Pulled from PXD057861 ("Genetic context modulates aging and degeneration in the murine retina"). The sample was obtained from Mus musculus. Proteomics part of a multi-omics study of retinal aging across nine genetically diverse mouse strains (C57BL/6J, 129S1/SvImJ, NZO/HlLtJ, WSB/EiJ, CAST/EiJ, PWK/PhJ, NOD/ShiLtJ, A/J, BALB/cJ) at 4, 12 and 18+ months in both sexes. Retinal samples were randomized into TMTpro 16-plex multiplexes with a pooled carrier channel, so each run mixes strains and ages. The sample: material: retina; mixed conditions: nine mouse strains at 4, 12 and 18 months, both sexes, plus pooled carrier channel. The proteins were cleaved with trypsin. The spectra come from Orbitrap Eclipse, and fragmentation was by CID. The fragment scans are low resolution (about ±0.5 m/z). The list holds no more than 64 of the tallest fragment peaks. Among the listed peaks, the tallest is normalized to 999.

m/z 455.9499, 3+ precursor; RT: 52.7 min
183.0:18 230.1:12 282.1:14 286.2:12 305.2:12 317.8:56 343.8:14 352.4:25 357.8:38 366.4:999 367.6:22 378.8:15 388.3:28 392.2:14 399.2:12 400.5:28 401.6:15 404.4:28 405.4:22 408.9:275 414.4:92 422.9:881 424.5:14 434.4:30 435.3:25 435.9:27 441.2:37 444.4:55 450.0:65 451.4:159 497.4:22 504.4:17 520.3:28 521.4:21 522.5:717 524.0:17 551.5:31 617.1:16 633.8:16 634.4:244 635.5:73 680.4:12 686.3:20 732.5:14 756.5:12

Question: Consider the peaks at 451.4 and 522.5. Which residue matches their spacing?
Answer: Delta = 71.1; match: alanine (A) (residue mass 71.0).

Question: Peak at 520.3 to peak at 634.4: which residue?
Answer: The residue mass of asparagine (N) is 114.0, which matches the gap of 114.1.

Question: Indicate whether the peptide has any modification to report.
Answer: Yes, this peptide carries a TMTpro tag on the N-terminus and a TMTpro tag on K7.

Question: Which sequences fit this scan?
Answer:
* (+304.21)-SQNPLAK(+304.21) [secure]

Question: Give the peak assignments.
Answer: 366.4 is b(4)^2+, 422.9 is b(5)^2+, 522.5 is y(2), 634.4 is b(3), 451.4 is y(1), 434.4 is y(1)-17, 520.3 is b(2)

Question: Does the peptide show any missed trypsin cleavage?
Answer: Missed sites: 0.

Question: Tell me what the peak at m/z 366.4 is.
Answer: Ion: b(4)^2+. m/z: 366.4. Corresponds to the first 4 residues (SQNP), charge 2+.

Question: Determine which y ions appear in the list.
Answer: y1 and y2.